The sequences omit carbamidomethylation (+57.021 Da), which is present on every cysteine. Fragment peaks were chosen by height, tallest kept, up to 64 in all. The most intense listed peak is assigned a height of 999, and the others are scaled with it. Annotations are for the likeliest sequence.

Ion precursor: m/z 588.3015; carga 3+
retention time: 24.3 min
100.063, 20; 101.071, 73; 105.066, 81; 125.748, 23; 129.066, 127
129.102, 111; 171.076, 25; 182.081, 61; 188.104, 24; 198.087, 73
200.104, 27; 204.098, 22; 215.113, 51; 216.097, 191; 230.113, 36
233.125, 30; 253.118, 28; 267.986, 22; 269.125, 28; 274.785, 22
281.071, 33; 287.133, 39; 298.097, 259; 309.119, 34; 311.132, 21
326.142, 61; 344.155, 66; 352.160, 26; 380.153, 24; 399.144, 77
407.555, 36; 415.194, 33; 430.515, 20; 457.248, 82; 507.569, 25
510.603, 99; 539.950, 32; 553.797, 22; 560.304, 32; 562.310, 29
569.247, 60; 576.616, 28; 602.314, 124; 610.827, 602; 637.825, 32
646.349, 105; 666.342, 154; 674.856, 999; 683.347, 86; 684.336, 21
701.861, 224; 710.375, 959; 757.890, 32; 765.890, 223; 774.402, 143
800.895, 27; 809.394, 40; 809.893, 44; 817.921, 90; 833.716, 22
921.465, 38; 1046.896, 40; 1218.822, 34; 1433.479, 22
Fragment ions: {"a2": 101.071, "b2": 129.066, "a3": 188.104, "b3-H2O": 198.087, "int QA": 200.104, "b3": 216.097, "y2": 230.113, "int ASQ-H2O": 269.125, "int ASQ": 287.133, "b4-H2O": 326.142, "b4": 344.155, "b5": 415.194, "y4": 457.248, "y11-NH3++": 602.314, "y11++": 610.827, "y12++": 646.349, "y13-NH3++": 666.342, "y13++": 674.856, "y6": 683.347, "y14-NH3++": 701.861, "y14++": 710.375, "y15-NH3++": 765.890, "y15++": 774.402, "y16++": 817.921}
Call: GASQAGAPQGRVPEARPN, probability 0.99
Modifications: none
Molecular formula: C72H119N27O25
Bond coverage: 9 of 17
Taxon: Homo sapiens
Observed mass: 1761.883 Da
Order taken from the database: G1-A2, P8-V12, P13-E14, A15-R16, P17-N18

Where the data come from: The sample analysed here came from Homo sapiens. Fragmentation: HCD.